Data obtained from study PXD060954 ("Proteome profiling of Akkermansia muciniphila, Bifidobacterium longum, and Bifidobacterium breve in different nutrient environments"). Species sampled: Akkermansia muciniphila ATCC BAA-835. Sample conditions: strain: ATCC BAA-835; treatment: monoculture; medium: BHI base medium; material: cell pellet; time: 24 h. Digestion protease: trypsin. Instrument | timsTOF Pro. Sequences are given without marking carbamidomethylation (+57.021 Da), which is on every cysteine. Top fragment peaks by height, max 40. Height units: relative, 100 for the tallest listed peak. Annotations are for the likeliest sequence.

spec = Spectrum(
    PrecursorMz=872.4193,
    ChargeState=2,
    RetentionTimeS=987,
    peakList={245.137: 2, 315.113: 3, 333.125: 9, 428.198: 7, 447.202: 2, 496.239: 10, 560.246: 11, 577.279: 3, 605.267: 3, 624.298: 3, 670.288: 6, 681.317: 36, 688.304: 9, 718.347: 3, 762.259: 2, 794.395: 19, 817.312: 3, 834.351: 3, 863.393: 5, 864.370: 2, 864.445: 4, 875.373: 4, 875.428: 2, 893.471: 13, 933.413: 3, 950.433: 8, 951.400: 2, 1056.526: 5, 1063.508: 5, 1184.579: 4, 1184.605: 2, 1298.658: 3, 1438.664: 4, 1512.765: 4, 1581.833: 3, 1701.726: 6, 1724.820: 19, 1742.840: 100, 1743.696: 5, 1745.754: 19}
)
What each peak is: 496.239 is y4 | 624.298 is y5 +Q | 681.317 is y6 +G | 794.395 is y7 +I | 893.471 is y8 +V | 1056.526 is y9 +Y | 1184.605 is y10 +Q | 1298.658 is y11 +N | 1512.765 is y13 +TL | 333.125 is b3 +CAT | 560.246 is b5 +LN | 688.304 is b6 +Q | 950.433 is b8 +YV | 1063.508 is b9 +I | 315.113 is b3-H2O | 428.198 is b4-H2O | 670.288 is b6-H2O | 834.351 is b7-NH3 | 933.413 is b8-NH3
Best match: CATLNQYVIGQDYAK
Probability correct: 0.99
PTMs: only the fixed ones
Calculated monoisotopic mass: 1742.8298 Da
Precursor mass error: -3.3 ppm
Explained intensity: 44%
Cleavages seen: 10 of 14
Source protein: ATP-dependent Clp protease ATP-binding subunit ClpX (clpX, B2UQZ1)
Residues: 106-120
Cleavage: one end was not made by the enzyme
Order taken from the database: C1-A2, D12-K15